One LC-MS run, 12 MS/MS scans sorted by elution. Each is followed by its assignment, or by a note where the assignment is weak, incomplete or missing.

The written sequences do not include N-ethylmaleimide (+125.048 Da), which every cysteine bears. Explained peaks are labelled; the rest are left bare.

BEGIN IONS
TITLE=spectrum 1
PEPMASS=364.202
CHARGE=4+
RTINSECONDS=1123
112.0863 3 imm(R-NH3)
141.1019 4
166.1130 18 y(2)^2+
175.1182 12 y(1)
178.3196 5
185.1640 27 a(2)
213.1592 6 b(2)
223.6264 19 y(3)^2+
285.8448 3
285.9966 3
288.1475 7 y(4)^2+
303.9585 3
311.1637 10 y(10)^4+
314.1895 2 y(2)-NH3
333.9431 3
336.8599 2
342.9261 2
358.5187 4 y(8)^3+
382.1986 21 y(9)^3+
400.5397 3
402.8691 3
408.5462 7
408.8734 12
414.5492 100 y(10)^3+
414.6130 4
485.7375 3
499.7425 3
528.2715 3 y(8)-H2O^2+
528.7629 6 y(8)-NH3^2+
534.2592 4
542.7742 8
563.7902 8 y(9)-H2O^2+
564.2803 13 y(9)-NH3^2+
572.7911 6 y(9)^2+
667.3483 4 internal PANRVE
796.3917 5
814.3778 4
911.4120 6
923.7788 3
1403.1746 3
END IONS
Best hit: LVPANRVEEDRR (confidence 90%)
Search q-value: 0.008; Precursor neutral mass: 1452.779 Da; Order taken from the database: L1-V2, N5-E8

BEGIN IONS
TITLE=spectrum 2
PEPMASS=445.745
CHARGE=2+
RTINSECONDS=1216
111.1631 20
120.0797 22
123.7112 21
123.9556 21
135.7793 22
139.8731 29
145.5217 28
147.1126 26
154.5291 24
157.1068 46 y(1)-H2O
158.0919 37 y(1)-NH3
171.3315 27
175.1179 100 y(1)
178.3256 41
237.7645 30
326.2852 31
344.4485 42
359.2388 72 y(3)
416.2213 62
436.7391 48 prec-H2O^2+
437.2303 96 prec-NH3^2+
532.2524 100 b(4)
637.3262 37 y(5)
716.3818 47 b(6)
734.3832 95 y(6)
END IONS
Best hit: RPYDLAR (confidence 60%); alternatively another sequence or form (confidence 40%)
Precursor neutral mass: 889.475 Da

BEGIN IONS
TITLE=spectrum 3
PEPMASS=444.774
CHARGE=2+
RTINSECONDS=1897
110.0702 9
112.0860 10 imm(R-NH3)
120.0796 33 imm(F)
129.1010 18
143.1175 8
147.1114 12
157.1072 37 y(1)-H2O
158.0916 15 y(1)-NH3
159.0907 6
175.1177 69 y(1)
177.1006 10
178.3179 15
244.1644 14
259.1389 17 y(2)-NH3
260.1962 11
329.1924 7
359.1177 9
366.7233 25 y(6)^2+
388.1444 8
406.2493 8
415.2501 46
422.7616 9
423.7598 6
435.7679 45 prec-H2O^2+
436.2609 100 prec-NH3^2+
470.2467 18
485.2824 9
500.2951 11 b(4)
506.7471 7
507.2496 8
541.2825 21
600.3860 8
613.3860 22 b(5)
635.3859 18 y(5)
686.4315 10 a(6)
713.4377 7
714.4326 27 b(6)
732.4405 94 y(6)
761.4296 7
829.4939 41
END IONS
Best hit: RPFVLTR (confidence 80%); alternatively another sequence or form (confidence 20%)
Precursor neutral mass: 887.533 Da

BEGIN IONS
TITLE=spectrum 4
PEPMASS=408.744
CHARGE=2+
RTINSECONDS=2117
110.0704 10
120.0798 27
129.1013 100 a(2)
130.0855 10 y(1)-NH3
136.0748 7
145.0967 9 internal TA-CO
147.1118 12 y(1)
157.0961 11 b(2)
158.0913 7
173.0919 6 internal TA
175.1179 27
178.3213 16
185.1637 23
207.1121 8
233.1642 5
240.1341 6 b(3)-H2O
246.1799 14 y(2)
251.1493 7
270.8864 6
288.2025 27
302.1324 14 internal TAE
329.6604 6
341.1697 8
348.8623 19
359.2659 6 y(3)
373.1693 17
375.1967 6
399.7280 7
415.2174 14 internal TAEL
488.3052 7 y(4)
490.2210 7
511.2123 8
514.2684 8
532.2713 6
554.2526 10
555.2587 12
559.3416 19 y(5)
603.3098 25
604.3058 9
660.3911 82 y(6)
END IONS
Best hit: GVTAELVK (confidence 95%)
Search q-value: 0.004; Precursor neutral mass: 815.473 Da; Order taken from the database: G1-V2

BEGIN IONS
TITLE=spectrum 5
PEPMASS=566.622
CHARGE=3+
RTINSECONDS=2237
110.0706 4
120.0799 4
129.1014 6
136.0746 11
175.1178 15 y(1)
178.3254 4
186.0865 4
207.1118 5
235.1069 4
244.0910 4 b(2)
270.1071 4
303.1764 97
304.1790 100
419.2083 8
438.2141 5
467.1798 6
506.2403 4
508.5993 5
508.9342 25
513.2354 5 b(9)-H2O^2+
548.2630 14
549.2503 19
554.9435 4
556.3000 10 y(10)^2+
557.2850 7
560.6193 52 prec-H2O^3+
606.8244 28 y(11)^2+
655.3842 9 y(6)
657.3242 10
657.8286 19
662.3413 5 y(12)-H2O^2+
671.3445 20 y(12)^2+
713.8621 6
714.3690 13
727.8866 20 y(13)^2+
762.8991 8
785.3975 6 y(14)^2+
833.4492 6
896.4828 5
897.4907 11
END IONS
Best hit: QDLETANRDGNPLVR (confidence 98%)
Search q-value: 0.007; Precursor neutral mass: 1696.844 Da; Order taken from the database: A6-D9, G10-V14

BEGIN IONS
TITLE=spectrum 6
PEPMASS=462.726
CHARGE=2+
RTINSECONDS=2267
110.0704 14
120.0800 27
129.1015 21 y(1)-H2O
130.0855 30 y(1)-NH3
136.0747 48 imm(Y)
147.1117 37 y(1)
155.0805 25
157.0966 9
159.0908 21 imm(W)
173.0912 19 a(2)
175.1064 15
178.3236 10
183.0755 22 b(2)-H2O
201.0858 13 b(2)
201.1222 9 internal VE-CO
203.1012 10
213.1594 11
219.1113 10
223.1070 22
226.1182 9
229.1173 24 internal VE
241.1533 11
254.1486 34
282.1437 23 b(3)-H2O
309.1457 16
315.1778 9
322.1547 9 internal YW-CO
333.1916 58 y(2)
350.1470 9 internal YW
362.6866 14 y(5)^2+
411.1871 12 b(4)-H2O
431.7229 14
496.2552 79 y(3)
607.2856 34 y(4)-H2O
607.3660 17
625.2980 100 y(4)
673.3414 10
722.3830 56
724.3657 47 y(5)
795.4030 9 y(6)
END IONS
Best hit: EAVEYWK (confidence 98%)
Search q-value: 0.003; Precursor neutral mass: 923.437 Da; Order taken from the database: none

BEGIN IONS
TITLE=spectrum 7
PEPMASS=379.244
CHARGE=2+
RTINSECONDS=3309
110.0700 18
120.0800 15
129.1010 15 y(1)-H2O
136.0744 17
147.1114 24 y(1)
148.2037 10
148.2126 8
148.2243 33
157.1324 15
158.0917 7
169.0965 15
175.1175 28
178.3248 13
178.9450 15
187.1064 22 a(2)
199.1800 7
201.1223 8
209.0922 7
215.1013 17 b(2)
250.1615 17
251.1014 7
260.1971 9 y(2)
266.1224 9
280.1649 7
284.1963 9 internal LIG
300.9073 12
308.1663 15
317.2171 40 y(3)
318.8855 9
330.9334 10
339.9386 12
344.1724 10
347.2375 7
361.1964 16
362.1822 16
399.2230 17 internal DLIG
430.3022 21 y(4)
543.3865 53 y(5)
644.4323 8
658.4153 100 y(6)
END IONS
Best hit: VDLIGIK (confidence 95%)
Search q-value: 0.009; Precursor neutral mass: 756.473 Da; Order taken from the database: none

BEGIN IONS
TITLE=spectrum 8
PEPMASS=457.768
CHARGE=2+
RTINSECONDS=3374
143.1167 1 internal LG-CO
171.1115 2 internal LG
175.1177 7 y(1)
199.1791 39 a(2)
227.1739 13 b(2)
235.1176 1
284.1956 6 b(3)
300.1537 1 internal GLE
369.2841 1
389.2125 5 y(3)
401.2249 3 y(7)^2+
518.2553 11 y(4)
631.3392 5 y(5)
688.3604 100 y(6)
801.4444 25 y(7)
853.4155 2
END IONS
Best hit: ILGLEVDR (confidence 98%)
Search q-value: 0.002; Precursor neutral mass: 913.521 Da; Order taken from the database: V6-D7

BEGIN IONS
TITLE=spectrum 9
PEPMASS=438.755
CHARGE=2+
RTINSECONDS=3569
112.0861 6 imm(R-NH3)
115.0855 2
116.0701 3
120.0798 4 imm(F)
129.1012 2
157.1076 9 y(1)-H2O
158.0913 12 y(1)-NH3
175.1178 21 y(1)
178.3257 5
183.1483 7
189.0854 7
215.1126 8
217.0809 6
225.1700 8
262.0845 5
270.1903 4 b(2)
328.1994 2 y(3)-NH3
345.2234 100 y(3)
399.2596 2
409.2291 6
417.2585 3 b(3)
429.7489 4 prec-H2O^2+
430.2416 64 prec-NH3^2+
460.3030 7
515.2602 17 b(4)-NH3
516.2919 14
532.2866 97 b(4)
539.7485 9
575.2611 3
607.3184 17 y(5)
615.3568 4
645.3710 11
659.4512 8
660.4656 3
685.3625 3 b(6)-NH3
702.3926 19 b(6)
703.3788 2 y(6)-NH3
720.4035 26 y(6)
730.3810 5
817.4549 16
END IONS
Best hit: RIFDGIR (confidence 65%); alternatively another sequence or form (confidence 35%)
Precursor neutral mass: 875.495 Da

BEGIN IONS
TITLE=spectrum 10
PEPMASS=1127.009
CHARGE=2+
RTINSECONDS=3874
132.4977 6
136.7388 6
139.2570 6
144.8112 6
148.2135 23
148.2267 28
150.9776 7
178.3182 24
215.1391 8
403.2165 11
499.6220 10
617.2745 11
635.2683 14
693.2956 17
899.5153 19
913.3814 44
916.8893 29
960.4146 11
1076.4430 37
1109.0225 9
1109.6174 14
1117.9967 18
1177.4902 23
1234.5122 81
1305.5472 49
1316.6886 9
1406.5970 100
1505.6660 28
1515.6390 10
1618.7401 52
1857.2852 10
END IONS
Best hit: not identified
Precursor neutral mass: 2252.003 Da

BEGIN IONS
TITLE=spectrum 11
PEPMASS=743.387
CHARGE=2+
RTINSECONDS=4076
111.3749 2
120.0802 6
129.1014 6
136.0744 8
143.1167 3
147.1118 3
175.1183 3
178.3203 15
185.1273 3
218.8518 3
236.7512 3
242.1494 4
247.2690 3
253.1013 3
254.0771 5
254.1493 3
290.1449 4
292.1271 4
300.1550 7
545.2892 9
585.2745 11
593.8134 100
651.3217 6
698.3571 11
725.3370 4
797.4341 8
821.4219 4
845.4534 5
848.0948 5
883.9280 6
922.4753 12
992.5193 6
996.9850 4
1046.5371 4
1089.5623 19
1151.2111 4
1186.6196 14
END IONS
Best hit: no peptide assigned
Precursor neutral mass: 1484.759 Da

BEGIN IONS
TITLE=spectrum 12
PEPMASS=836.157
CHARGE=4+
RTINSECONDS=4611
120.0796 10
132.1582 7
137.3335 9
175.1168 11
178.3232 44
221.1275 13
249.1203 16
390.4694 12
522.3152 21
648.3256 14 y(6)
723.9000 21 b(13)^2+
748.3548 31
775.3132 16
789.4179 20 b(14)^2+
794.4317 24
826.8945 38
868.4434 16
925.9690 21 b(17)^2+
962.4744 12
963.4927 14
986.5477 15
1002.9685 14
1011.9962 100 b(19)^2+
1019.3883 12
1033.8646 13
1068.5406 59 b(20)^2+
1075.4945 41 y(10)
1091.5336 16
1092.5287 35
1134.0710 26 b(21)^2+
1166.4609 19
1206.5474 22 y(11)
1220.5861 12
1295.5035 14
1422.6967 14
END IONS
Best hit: DRPLLVVGRPDDLMSADGDLMGQNQLSDDAK (confidence 60%); alternatively another sequence or form (confidence 40%)
Precursor neutral mass: 3340.599 Da

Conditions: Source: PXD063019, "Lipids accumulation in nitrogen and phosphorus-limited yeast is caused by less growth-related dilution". Species in the dataset: Yarrowia lipolytica and Rhodotorula toruloides. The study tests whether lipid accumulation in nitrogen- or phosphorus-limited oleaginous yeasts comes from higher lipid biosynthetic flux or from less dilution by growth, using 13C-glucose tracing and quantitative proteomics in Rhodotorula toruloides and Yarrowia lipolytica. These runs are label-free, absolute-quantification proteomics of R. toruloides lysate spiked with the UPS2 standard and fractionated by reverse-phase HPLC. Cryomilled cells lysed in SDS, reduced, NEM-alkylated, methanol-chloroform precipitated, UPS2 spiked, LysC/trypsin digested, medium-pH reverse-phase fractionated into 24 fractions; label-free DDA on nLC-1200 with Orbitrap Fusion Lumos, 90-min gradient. The sample: strain: IFO0880; material: cells; method: label-free data-dependent acquisition, Orbitrap Fusion Lumos. Peptides were produced with trypsin as the protease. Peptides were fragmented with HCD.